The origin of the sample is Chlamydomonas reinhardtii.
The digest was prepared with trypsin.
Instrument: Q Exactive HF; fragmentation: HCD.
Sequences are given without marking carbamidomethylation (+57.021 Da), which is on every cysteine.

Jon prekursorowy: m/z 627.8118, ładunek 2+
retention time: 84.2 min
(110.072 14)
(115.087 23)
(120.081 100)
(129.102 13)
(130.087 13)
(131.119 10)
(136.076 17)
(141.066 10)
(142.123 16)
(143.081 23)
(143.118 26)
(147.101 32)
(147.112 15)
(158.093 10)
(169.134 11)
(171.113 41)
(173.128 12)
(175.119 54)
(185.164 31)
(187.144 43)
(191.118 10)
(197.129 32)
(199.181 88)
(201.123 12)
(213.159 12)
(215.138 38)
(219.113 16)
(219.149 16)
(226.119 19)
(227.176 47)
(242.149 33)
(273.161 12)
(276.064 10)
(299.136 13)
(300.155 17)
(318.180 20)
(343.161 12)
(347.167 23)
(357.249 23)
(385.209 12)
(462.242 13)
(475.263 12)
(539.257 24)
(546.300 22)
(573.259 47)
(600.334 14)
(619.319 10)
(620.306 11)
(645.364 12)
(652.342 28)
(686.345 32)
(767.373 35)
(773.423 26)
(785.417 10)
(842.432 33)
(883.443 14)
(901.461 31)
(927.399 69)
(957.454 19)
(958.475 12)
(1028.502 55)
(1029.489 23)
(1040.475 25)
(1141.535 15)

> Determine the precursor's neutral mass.
Multiplying (m/z − 1.00728) by 2 gives a neutral mass of 1253.609 Da.

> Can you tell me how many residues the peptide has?
Its length is 10 residues.

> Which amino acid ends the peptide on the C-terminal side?
R = arginine.

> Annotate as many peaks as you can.
175.119 y1
539.257 y4
652.342 y5
767.373 y6
927.399 y7
1040.475 y8
1141.535 y9
215.138 b2
158.093 y1-NH3
197.129 b2-H2O
187.144 a2
136.076 Imm-Y

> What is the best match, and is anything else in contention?
1. LTICDLSYNR (99%)

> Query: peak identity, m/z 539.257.
m/z 539.257 is assigned as y4, that is, the last 4 residues (SYNR), charge 1+.

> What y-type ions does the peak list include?
y1, y4, y5, y6, y7, y8 and y9.

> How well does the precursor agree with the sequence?
By calculation the m/z is 627.8110, which means an error of +1.3 ppm.